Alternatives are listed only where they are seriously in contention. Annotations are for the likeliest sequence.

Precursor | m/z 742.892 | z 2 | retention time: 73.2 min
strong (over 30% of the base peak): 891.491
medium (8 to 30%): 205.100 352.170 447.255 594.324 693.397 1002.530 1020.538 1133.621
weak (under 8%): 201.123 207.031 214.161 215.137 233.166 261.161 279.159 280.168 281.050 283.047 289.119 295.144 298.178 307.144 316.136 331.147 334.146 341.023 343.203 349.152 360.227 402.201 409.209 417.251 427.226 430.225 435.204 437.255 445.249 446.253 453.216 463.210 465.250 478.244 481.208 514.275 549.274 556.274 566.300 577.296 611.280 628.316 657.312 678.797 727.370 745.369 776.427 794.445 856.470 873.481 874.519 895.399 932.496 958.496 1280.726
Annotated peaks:
360.227  y3 +NVK
447.255  y4 +S
594.324  y5 +F
693.397  y6 +V
794.445  y7 +T
891.491  y8 +P
446.253  y8 2+
1020.538  y9 +E
1133.621  y10 +I
205.100  b2 +GF
352.170  b3 +F
465.250  b4 +I
343.203  y3-NH3
430.225  y4-NH3
577.296  y5-NH3
776.427  y7-H2O
873.481  y8-H2O
1002.530  y9-H2O
437.255  a4
201.123  int TV
233.166  int FI-CO
261.161  int FI
280.168  int PTV-H2O
295.144  int FF
298.178  int PTV
349.152  int FSN
445.249  int PTVF
Candidates: {"GFFIEPTVFSNVK": "confident, 99%"}
Modified residues: none
Theoretical neutral mass: 1483.7711 Da
Bonds covered: 9 of 12
Neutral mass: 1483.769 Da
Residues the ladder does not order: G1-F2, N11-K13

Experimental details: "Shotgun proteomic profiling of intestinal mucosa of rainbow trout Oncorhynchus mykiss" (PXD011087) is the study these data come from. organism=Oncorhynchus mykiss. The sample: material: posterior intestinal mucosa; treatment: mock exposure (sterile tryptic soya broth); time: 3 days post exposure; extract: FASP tryptic digest. Proteolytic enzyme: trypsin. The peptides were measured on TripleTOF 5600.